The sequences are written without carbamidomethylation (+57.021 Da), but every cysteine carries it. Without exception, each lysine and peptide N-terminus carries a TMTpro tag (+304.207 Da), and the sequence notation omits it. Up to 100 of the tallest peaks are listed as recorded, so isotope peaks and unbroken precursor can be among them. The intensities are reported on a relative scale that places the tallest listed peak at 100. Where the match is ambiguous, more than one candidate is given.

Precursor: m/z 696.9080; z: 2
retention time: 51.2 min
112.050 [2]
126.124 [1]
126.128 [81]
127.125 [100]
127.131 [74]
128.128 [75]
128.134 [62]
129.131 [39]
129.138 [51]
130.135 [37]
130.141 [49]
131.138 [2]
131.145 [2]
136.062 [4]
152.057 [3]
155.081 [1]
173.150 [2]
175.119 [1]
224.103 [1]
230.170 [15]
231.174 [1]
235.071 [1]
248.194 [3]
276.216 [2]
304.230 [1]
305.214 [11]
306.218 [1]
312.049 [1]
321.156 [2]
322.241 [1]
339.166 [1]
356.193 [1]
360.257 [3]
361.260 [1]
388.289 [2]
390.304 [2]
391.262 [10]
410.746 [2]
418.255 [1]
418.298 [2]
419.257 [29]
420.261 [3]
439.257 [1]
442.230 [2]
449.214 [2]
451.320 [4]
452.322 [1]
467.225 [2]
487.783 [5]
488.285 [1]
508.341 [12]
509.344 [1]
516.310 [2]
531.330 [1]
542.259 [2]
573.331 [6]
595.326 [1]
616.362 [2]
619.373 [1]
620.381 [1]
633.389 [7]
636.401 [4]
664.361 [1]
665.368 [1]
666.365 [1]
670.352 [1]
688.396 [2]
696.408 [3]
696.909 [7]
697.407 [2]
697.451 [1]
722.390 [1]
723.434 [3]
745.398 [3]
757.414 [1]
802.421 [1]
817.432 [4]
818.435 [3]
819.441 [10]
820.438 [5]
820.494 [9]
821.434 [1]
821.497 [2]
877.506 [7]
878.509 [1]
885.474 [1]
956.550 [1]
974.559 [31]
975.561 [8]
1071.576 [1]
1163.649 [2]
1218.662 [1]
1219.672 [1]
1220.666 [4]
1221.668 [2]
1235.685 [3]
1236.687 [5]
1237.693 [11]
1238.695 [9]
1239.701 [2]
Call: NPGPSQGK
Certainty: very strong
PTMs: only the fixed ones
Chemical formula: C48[13C]14H103N13[15N]4O18
Mass error: -0.3 ppm
Matched intensity: 82%
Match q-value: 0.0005
Protein match: Transcriptional regulator ATRX (ATRX, P46100)
Protein's organism: Homo sapiens
Neutral mass: 1391.801 Da
Stretches of unproven order: none
Peak annotations:
126.124,reporter
126.128,reporter
127.125,reporter
127.131,reporter
128.128,reporter
128.134,reporter
129.131,reporter
129.138,reporter
130.135,reporter
130.141,reporter
131.138,reporter
131.145,reporter
155.081,internal-PG
305.214,cleaved tag
306.218,cleaved tag isotope
339.166,internal-PGPS
391.262,a(1)
410.746,y(5)++
419.257,b(1)
420.261,b(1) isotope
439.257,y(6)++
451.320,y(1)
452.322,y(1) isotope
467.225,internal-PGPSQ
487.783,y(7)++
488.285,y(7)++ isotope
508.341,y(2)
509.344,y(2) isotope
516.310,b(2)
573.331,b(3)
619.373,y(3)-NH3
620.381,y(3)-NH3 isotope
636.401,y(3)
688.396,p-NH3++
696.909,p++
697.407,p++ isotope
723.434,y(4)
757.414,b(5)
877.506,y(6)
878.509,y(6) isotope
885.474,b(6)
956.550,y(7)-H2O
974.559,y(7)
975.561,y(7) isotope

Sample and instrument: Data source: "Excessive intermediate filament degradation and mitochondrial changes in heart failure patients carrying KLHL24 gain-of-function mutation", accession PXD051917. Organism of origin: Homo sapiens. Protein digestion was performed with trypsin. Instrument: Orbitrap Exploris 480; fragmentation: HCD.